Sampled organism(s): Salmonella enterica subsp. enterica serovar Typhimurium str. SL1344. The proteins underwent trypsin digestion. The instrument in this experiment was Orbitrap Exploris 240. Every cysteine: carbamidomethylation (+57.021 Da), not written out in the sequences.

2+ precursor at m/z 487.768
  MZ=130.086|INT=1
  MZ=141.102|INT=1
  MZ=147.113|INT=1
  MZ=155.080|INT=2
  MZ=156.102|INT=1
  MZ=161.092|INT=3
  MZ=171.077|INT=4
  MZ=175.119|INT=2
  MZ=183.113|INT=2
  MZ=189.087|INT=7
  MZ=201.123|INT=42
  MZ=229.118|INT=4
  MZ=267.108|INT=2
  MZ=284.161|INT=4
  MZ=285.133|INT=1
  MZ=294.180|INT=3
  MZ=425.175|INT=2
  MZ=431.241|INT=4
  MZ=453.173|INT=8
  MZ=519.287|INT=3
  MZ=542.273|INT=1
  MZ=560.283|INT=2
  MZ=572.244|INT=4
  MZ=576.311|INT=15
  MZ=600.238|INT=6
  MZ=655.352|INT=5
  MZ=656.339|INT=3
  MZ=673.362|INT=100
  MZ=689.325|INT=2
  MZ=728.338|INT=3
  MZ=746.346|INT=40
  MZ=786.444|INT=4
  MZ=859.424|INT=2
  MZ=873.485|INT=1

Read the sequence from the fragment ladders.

The uncharged mass of the precursor at m/z 487.768 (2+) is 973.521 Da.

y ladder from the C-terminus, baseline water + proton = 19.018:
y1 175.119: +156.101 = R
y ion 519.287: +344.168 = a gap, not read here
y ion 576.311: +57.024 = G
y ion 673.362: +97.051 = P
y ion 786.444: +113.082 = L/I
y ion 873.485: +87.041 = S
End of the y ladder to MH+: 101.04 = T

So far the sequence reads TSLPG[gap 344.168]R, with masses in place of the unread parts. Read L as L or I.

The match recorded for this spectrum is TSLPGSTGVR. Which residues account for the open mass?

STGV accounts for the 344.168 gap (calc. 344.170).
Total: 973.519 Da calculated, 973.521 Da from the precursor.

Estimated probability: 99%
Interpreted peaks:
internal PG	155.080
a2	161.092
b2-H2O	171.077
y1	175.119
internal SL-H2O	183.113
b2	189.087
internal SL	201.123
b3-H2O	284.161
y5	519.287
y6	576.311
y7-H2O	655.352
y7-NH3	656.339
y7	673.362
y8	786.444
y9	873.485